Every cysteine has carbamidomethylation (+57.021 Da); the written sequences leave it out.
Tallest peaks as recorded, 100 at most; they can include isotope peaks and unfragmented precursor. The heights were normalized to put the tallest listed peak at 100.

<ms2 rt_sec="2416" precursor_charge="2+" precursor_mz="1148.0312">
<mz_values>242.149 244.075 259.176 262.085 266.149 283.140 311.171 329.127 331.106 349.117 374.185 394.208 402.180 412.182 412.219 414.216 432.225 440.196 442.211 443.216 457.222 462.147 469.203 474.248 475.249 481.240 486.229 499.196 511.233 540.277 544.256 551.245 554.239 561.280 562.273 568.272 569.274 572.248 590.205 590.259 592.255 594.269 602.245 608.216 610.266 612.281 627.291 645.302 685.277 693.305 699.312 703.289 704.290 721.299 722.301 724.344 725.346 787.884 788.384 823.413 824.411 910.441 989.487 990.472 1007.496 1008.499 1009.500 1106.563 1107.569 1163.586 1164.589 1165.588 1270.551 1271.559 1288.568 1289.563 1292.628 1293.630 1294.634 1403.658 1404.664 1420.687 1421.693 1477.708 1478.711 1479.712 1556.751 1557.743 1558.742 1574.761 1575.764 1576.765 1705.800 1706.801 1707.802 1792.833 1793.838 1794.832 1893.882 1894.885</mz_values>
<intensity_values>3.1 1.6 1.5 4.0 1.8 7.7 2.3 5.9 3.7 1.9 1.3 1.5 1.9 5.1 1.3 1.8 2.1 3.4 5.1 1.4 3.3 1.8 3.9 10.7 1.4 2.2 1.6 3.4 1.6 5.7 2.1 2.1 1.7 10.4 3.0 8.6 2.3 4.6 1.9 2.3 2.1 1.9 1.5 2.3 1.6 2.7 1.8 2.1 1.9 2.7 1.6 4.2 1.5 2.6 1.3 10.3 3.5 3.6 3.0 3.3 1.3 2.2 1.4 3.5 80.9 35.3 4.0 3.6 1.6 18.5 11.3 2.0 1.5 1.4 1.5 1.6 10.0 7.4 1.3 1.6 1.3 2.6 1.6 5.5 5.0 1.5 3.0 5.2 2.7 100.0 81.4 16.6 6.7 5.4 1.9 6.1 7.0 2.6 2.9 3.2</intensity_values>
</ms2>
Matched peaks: 474.25 = y4 | 561.28 = y5 | 724.34 = y6 | 823.41 = y7 | 910.44 = y8 | 1007.50 = y9 | 1106.56 = y10 | 1163.59 = y11 | 1292.63 = y12 | 1420.69 = y13 | 1477.71 = y14 | 1574.76 = y15 | 787.88 = y15(2+) | 1705.80 = y16 | 1792.83 = y17 | 1893.88 = y18 | 242.15 = b3 | 402.18 = b4 | 590.26 = b6 | 721.30 = b7 | 1288.57 = b13 | 457.22 = y4-NH3 | 544.26 = y5-NH3 | 989.49 = y9-H2O | 990.47 = y9-NH3 | 1403.66 = y13-NH3 | 1556.75 = y15-H2O | 1557.74 = y15-NH3 | 572.25 = b6-H2O | 703.29 = b7-H2O | 1270.55 = b13-H2O | 374.19 = a4 | 693.31 = a7 | 244.08 = internal CT-H2O | 262.09 = internal CT | 283.14 = internal PGQ | 331.11 = internal CTS-H2O | 349.12 = internal CTS | 412.18 = internal PGQE | 469.20 = internal PGQEG | 568.27 = internal PGQEGV | 475.25 = y4 13C | 569.27 = internal PGQEGV 13C | 704.29 = b7-H2O 13C | 722.30 = b7 13C | 725.35 = y6 13C | 788.38 = y15(2+) 13C | 824.41 = y7 13C | 1008.50 = y9 13C | 1009.50 = y9 13C2 | 1107.57 = y10 13C | 1164.59 = y11 13C | 1165.59 = y11 13C2 | 1271.56 = b13-H2O 13C | 1289.56 = b13 13C | 1293.63 = y12 13C | 1294.63 = y12 13C2 | 1404.66 = y13-NH3 13C | 1421.69 = y13 13C | 1478.71 = y14 13C | 1479.71 = y14 13C2 | 1558.74 = y15-NH3 13C | 1575.76 = y15 13C | 1576.77 = y15 13C2 | 1706.80 = y16 13C | 1707.80 = y16 13C2 | 1793.84 = y17 13C | 1794.83 = y17 13C2 | 1894.89 = y18 13C
Putative peptide: AGICTSMPGQEGVPSVYSPMAR - 99%
Chemical formula: C96H155N27O32S3 | Theoretical neutral mass: 2294.0494 Da | Precursor mass error: -0.7 ppm | Share of listed intensity explained: 89% | Backbone bonds with an ion: 16 of 21 | Neutral mass: 2294.048 Da | Order taken from the database: A1-I3, P19-R22

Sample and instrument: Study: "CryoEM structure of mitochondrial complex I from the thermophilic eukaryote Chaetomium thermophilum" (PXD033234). This sample is of Thermochaetoides thermophila origin. Conditions of this sample: material: purified mitochondrial complex I. The peptides come from proteins digested with trypsin. Instrument used: Orbitrap Fusion Lumos. Fragmentation used: HCD.